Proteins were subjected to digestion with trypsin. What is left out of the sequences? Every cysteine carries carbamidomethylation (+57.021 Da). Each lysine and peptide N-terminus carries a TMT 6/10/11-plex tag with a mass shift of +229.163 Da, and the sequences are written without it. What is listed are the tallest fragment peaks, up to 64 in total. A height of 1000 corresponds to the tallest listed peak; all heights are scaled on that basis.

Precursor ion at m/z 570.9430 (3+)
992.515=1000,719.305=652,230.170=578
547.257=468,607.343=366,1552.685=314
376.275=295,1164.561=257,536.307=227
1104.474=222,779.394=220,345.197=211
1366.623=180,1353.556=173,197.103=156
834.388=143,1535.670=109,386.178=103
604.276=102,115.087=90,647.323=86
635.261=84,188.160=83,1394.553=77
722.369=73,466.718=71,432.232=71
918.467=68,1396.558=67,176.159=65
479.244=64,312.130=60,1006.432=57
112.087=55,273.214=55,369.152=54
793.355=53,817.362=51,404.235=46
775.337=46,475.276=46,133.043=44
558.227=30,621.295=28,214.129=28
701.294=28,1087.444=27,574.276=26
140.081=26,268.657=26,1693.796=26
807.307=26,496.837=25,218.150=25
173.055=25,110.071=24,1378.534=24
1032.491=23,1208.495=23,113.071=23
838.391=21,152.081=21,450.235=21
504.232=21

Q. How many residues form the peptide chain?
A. Peptide length = 12 residues.

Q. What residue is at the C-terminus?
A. K (lysine).

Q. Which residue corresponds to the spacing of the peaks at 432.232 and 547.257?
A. The gap comes to 115.025. The residue that fits is aspartate (D), residue mass 115.027.

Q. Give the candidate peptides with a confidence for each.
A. DSDGDGRGDACK
Reliability: 99%

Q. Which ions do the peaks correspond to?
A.
m/z 376.28: y1 +K
m/z 536.31: y2 +C
m/z 268.66: y2++
m/z 607.34: y3 +A
m/z 722.37: y4 +D
m/z 779.39: y5 +G
m/z 992.52: y7 +GR
m/z 1164.56: y9 +GD
m/z 1366.62: y11 +SD
m/z 345.20: b1 +D
m/z 432.23: b2 +S
m/z 547.26: b3 +D
m/z 604.28: b4 +G
m/z 719.31: b5 +D
m/z 466.72: b7++ +GR
m/z 1104.47: b9 +GD
m/z 918.47: y6-NH3
m/z 574.28: y9-NH3++
m/z 701.29: b5-H2O
m/z 1087.44: b9-NH3
m/z 404.24: a2
m/z 173.06: int(DG)
m/z 214.13: int(GR)
m/z 386.18: int(GDGR)
m/z 112.09: imm(R-NH3)
m/z 133.04: imm(C(cam))
m/z 230.17: whole tag

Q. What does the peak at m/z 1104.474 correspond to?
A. m/z: 1104.474 | Ion: b9 | Description: the first 9 residues (DSDGDGRGD), charge 1+

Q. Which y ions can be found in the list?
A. y1, y2, y3, y4, y5, y7, y9 and y11.

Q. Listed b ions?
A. b1, b2, b3, b4, b5, b7 and b9.